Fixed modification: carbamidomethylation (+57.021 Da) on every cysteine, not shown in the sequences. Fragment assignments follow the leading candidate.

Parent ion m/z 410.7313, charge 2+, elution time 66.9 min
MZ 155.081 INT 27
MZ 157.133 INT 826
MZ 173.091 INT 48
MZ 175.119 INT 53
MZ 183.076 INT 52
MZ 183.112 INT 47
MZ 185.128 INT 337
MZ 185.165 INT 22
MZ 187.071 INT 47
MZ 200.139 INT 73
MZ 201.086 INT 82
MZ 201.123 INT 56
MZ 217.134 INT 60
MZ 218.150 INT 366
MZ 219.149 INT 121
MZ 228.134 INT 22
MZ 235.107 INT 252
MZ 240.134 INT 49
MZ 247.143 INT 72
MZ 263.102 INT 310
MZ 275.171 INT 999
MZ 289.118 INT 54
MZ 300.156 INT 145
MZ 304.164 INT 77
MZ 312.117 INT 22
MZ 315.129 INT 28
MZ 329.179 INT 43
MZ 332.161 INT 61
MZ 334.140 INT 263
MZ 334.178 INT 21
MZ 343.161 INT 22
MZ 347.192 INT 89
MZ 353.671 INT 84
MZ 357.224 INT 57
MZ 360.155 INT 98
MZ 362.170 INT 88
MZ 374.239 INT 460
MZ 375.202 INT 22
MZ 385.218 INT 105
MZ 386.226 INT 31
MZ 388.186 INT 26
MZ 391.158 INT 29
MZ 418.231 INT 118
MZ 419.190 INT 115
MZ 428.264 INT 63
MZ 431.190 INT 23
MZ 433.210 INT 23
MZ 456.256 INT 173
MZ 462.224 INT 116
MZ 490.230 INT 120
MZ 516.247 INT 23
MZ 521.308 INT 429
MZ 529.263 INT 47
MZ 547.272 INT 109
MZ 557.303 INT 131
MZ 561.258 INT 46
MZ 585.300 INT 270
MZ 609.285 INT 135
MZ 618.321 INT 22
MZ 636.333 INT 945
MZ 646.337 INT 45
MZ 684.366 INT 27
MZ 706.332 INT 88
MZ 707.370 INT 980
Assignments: y2 (218.150), y3 (275.171), y4 (374.239), y5 (521.308), y6 (636.333), y7 (707.370), b2 (185.128), b3 (300.156), y2-H2O (200.139), y2-NH3 (201.123), y6-H2O (618.321), b6-H2O (585.300), a2 (157.133), internal AD (187.071), internal FV-CO (219.149), internal VGA (228.134), internal DF-CO (235.107), internal FV (247.143), internal DF (263.102), internal FVG (304.164), internal ADF (334.140), internal DFV (362.170), internal FVGA (375.202), internal DFVG (419.190), internal ADFV (433.210)
Peptide: LADFVGAK (99%)
Molecular formula: C38H61N9O11; Calculated monoisotopic mass: 819.4491 Da; Precursor error: -1.2 ppm; Bond coverage: 6 of 7; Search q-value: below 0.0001; From protein: UDP-2-acetamido-2-deoxy-3-oxo-D-glucuronate aminotransferase (wbpE, Q9HZ76); Residues: 44-51; Organism: Pseudomonas aeruginosa; Precursor neutral mass: 819.448 Da
Another precursor seems to contribute: RVEAEVEAEAK (3+, m/z 410.88): y3 (347.192), b3 (385.218), y4 (418.231), b4 (456.256), y5 (547.272), y6 (646.337), b6 (684.366)

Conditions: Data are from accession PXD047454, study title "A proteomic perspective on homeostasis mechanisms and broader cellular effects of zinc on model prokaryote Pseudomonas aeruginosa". This one is from Pseudomonas aeruginosa PAO1. Recorded for this sample: material: cells; medium: M9 minimal medium; time: 16 h (mid-log phase). The proteins were cleaved with trypsin. MS instrument: Q Exactive.